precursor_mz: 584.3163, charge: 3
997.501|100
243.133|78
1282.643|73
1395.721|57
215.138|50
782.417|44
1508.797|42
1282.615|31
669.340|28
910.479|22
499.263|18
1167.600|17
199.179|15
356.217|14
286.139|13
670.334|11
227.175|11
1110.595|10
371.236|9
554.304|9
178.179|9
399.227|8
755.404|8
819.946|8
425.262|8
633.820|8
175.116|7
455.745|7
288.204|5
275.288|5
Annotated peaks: 175.12: y(1) +R, 288.20: y(2) +I, 425.26: y(3) +H, 554.30: y(4) +E, 669.34: y(5) +D, 782.42: y(6) +L, 910.48: y(7) +Q, 455.75: y(7)^2+, 997.50: y(8) +S, 499.26: y(8)^2+, 1110.60: y(9) +L, 1167.60: y(10) +G, 1282.64: y(11) +D, 1395.72: y(12) +I, 1508.80: y(13) +I, 243.13: b(2) +LE, 356.22: b(3) +I, 215.14: a(2), 199.18: internal II-CO, 227.18: internal II, 286.14: internal IDG, 399.23: internal IIDG
Peptide matches:
  LEIIDGLSQLDEHIR: near certain, 99%
Mass error: +0.5 ppm
Explained intensity: 88%
Protein match: glutamine--fructose-6-phosphate transaminase (isomerizing) (Gfat2, Q9VAW3)
Location: 506-520

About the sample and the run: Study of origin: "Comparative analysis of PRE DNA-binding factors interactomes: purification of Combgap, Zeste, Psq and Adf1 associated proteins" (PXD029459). Derived from Drosophila melanogaster. Recorded for this sample: strain: S2 cells; material: nuclear extract; extract: immunoprecipitation eluate. Digestion: trypsin. MS/MS acquired on Orbitrap Fusion Lumos.